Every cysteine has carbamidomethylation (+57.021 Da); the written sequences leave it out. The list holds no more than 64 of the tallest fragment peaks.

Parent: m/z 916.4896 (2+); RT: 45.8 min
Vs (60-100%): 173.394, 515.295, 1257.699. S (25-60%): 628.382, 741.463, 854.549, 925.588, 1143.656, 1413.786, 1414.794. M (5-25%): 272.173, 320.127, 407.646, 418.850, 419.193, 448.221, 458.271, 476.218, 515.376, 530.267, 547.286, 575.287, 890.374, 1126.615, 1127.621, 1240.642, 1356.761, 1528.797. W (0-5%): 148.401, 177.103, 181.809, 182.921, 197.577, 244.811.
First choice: VGFDGVNW[Dioxidation]ALLIGSVPR
Probability: 90%
Modifications: dioxidation on W8
Formula: C84H130N22O24
From protein: Malate dehydrogenase (mdh, A0A0D8FV66)
Protein's organism: Ferrimicrobium acidiphilum
Stretches of unproven order: V1-F3, S14-V15, P16-R17
Peak assignments: 1257.699 [y11]; 515.295 [y5]; 854.549 [y8]; 628.382 [y6]; 741.463 [y7]; 1414.794 [y13 13C]; 925.588 [y9]; 1413.786 [y13]; 1143.656 [y10]; 272.173 [y2]; 1528.797 [y14]; 1356.761 [y12]; 547.286 [a6]; 458.271 [y4]; 476.218 [b5]; 419.193 [b4]; 1127.621 [y10-NH3 13C]; 320.127 [internal-GFD]; 1126.615 [y10-NH3]; 890.374 [b8-NH3]; 448.221 [a5]; 575.287 [b6]

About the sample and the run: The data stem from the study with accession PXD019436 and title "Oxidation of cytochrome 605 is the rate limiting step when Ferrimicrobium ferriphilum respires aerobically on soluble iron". Sample origin: Ferrimicrobium acidiphilum DSM 19497. Recorded for this sample: run type: fraction series; strain: DSM 19497; material: cells; fraction: basic reverse phase fraction 06. Peptides were generated by digestion with trypsin. Acquisition: HCD on Orbitrap Fusion.